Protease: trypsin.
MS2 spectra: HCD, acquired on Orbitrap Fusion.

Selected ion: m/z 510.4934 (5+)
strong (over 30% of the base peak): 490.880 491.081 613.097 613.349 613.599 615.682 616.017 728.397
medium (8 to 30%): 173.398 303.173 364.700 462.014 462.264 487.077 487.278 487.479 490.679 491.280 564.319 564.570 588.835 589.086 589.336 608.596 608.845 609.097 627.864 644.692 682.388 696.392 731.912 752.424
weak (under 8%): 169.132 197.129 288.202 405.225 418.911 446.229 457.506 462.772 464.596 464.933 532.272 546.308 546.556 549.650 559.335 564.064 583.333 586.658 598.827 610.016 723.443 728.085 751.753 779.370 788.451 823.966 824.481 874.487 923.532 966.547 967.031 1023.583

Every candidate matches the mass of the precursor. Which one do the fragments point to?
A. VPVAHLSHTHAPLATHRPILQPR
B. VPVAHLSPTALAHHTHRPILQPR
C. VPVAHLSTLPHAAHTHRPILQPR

Choice B (VPVAHLSPTALAHHTHRPILQPR).

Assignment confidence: confident, 99%
Assigned peaks: 169.132 (a2) | 197.129 (b2) | 418.911 (y10+++) | 464.596 (y11+++) | 464.933 (y11+++ iso1) | 487.278 (b10++) | 490.679 (y22^5) | 490.880 (y22^5 iso1) | 491.081 (y22^5 iso2) | 491.280 (y22^5 iso3) | 549.650 (y14+++) | 559.335 (y9++) | 583.333 (y15+++) | 615.682 (y16+++) | 616.017 (y16+++ iso1) | 627.864 (y10++) | 644.692 (y17+++) | 682.388 (y18+++) | 696.392 (y11++) | 723.443 (y6) | 728.085 (y19+++) | 731.912 (y12++) | 751.753 (y20+++) | 788.451 (y13++) | 823.966 (y14++) | 874.487 (y15++) | 966.547 (y17++)